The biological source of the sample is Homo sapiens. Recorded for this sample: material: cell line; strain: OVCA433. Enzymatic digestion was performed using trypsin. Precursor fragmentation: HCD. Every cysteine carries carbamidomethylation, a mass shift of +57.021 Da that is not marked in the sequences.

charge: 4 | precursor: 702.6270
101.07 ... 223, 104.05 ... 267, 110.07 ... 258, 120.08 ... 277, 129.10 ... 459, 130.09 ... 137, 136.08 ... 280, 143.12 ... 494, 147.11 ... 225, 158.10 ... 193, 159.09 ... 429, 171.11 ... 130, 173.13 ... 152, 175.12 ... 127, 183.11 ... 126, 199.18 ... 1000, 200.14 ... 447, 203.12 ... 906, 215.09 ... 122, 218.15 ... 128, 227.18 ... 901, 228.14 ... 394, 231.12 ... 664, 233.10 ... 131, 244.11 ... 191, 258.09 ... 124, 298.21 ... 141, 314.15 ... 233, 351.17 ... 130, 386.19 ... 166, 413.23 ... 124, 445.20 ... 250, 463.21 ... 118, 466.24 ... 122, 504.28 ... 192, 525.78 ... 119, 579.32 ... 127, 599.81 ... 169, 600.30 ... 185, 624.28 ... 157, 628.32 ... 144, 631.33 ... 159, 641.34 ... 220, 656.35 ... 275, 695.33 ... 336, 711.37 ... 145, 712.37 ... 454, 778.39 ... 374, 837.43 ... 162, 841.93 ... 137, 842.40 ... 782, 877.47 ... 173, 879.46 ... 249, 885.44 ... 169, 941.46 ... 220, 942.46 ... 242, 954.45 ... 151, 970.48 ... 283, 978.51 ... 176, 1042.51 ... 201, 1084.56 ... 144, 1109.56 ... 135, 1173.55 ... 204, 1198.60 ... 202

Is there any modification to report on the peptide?
None.

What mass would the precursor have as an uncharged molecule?
2806.479 Da, where the mass equals 4 times (m/z − 1.00728).

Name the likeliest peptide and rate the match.
1. ILAPCKLETVGWQLNLQMAHSAQAK (confident)

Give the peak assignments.
y1 at 147.11 | y2 at 218.15 | y5 at 504.28 | y6 at 641.34 | y7 at 712.37 | y10 at 1084.56 | y11 at 1198.60 | y11^2 at 599.81 | y12^2 at 656.35 | y15^2 at 841.93 | y22^3 at 837.43 | b2 at 227.18 | b3 at 298.21 | y1-H2O at 129.10 | y1-NH3 at 130.09 | y2-H2O at 200.14 | y9-NH3 at 954.45 | y13-H2O^2 at 711.37 | a2 at 199.18 | internal PCK at 386.19 | internal PCKLE at 628.32 | imm(Q) at 101.07 | imm(M) at 104.05 | imm(H) at 110.07 | imm(W) at 159.09 | y11^2 13C at 600.30

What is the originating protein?
COMM domain-containing protein 10 (COMMD10, Q9Y6G5), residues 128 to 152.

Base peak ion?
mz=199.18; ion=a2; description=the first 2 residues (IL), charge 1+, minus CO

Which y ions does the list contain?
y1, y2, y5, y6, y7, y10, y11, y12, y15 and y22.